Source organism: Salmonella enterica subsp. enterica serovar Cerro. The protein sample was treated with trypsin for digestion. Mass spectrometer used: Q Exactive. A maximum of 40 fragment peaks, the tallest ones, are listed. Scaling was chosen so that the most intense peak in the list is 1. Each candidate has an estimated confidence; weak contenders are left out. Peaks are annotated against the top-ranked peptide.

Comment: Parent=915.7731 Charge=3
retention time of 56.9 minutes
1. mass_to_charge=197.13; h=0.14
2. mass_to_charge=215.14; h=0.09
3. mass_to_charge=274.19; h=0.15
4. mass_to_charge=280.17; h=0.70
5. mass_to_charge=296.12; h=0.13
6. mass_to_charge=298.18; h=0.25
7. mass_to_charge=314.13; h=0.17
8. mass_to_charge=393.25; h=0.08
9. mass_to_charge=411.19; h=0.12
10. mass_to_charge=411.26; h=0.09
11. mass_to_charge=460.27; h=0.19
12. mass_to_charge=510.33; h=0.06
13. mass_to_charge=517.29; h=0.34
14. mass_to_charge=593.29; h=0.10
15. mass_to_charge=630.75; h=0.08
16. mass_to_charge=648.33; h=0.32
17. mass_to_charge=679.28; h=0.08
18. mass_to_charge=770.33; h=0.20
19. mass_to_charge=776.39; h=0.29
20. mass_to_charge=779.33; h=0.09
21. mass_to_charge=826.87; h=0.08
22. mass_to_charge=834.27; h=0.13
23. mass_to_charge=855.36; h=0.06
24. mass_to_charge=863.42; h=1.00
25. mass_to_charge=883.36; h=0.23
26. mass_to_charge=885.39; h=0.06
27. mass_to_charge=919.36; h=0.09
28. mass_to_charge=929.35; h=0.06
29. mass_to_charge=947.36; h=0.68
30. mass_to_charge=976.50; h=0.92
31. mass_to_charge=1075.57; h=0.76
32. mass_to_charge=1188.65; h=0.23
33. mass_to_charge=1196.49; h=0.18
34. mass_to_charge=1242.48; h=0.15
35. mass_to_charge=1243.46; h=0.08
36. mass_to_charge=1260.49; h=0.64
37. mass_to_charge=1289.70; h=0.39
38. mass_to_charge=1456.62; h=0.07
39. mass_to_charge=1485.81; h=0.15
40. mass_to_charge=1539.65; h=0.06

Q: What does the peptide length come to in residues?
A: Number of residues: 24.

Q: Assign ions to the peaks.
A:
y7	863.42
y8	976.50
y9	1075.57
internal-LPS-H2O	280.17
b8	947.36
b11	1260.49
y11	1289.70
y4	517.29
y5	648.33
y6	776.39
internal-LPS	298.18
y10	1188.65
b8-CH4SO	883.36
b14-H2O 2+	770.33
y3	460.27
b11-CH4SO	1196.49
internal-PSE	314.13
b11-H2O	1242.48
y2	274.19
y13	1485.81
internal-PV	197.13
internal-PSE-H2O	296.12
b7	834.27
internal-PSEP	411.19
internal-TI	215.14
b14 2+	779.33
a8	919.36
internal-PVTI	411.26
b15-H2O 2+	826.87
b11 2+	630.75
b12 2+	679.28
internal-PVTIV	510.33
b8-H2O	929.35
b14-H2O	1539.65

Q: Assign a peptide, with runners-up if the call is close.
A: AM(+15.99)SEHDM(+15.99)LPSEPVTIVLSQMGWVR
Est. probability: 98%

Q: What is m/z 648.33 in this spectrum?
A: The annotation at m/z 648.33 is y5, which stands for the last 5 residues (MGWVR), charge 1+.

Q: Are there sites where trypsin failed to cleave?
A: No missed sites.

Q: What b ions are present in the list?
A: b7, b8, b11, b12 and b14.

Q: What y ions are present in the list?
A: y2, y3, y4, y5, y6, y7, y8, y9, y10, y11 and y13.